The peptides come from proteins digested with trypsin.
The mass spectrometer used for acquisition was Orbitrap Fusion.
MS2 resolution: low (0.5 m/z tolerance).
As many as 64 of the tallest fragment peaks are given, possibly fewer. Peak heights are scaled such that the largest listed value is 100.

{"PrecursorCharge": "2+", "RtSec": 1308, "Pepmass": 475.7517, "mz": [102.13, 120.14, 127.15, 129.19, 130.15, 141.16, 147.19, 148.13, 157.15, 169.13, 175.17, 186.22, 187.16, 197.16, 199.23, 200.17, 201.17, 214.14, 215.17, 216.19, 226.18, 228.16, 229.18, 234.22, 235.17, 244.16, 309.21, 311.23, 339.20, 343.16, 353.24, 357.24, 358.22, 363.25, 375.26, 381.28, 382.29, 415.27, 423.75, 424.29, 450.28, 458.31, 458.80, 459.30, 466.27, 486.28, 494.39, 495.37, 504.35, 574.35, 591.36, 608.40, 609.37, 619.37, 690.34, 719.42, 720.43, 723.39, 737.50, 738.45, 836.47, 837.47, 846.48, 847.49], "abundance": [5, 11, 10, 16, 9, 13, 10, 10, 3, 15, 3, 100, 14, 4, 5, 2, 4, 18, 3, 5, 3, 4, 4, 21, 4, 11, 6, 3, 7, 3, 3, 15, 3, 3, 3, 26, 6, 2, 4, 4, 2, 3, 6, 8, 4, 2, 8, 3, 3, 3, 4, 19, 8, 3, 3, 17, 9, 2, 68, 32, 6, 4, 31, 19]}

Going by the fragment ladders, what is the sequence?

For precursor m/z 475.7517 and charge 2+: neutral mass 949.489 Da.

y series, read from the C-terminus, starting from water plus a proton (19.018):
y1 147.19: +128.17 = K/Q
y2 234.22: +87.03 = S
y3 381.28: +147.06 = F
y4 494.39: +113.11 = L/I
y5 608.40: +114.01 = N
y6 737.50: +129.10 = E
y7 836.47: +98.97 = V
From the last y ion to the intact peptide (MH+): 114.03 = N

b ladder from the N-terminus, baseline proton = 1.007:
b2 214.14: +213.13 = possibly G + R, or N + V (order not shown)
b3 343.16: +129.02 = E

NVENLFSK, calculated mass 949.487 Da, is the peptide that was matched. The steps do not tell L from I or K from Q, so the letters chosen there are not shown by the ladders.

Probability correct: 99%
Marked peaks:
ion	m/z
Imm-F	120.14
y(1)-H2O	129.19
y(1)	147.19
a(2)	186.22
b(2)-NH3	197.16
b(2)	214.14
y(2)-H2O	216.19
y(2)	234.22
b(3)	343.16
y(3)-H2O	363.25
y(3)	381.28
y(3) M+1	382.29
y(4)	494.39
y(4) M+1	495.37
y(5)-NH3	591.36
y(5)	608.40
y(5) M+1	609.37
y(6)-H2O	719.42
y(6)	737.50
y(6) M+1	738.45
y(7)	836.47